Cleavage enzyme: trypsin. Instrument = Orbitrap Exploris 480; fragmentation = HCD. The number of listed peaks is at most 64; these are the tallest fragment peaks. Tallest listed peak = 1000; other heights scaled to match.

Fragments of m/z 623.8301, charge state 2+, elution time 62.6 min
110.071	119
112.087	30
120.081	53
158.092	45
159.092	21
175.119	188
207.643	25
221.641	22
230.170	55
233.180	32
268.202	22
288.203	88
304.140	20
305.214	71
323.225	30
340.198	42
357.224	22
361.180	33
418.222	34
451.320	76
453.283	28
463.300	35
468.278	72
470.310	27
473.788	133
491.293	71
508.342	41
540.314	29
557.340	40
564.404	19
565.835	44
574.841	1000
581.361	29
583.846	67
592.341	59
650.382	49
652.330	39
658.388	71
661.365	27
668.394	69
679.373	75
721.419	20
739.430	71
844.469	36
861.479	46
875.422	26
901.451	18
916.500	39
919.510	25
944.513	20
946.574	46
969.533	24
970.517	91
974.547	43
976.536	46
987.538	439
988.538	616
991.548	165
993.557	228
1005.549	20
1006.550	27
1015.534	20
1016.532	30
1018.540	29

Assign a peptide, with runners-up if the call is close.
1. [+304.2071]-WTSLS[+79.9663]LR | firm

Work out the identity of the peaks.
175.119 y1
288.203 y2
491.293 b1
592.341 b2
679.373 b3
158.092 y1-NH3
357.224 y3-H3PO4
470.310 y4-H3PO4
557.340 y5-H3PO4
658.388 y6-H3PO4
661.365 b3-H2O
861.479 b5-H3PO4
463.300 a1
574.841 precursor-H3PO4^2
112.087 imm R-NH3
159.092 imm W
305.214 whole tag

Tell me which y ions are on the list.
y1 and y2.

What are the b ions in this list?
b1, b2 and b3.